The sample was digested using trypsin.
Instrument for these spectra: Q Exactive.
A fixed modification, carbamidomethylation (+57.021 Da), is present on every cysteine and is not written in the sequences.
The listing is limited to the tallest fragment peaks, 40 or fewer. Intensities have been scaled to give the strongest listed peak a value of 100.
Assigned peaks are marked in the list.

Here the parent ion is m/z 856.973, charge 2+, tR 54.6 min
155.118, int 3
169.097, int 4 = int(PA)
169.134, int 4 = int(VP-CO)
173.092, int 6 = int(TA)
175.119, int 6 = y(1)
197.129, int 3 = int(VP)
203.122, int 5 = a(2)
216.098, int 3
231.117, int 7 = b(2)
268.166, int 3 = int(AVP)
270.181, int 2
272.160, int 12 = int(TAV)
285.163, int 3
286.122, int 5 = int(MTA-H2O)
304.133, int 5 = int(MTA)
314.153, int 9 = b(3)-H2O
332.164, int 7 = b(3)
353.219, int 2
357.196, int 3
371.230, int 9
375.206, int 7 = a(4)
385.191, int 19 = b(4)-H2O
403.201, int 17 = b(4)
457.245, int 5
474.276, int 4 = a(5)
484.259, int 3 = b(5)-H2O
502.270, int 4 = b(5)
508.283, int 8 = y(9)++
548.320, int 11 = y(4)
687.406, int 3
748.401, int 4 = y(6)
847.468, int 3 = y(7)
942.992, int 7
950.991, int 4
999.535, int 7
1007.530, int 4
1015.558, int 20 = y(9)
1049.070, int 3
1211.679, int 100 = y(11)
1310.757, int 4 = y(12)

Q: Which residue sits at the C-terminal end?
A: Arginine, written R.

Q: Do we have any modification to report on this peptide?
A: No modifications to list.

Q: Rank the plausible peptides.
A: VMTAVPVPAVAEPYIR (very high)

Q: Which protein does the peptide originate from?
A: Uridylate kinase (pyrH, Q0RBL9), residues 100 to 115.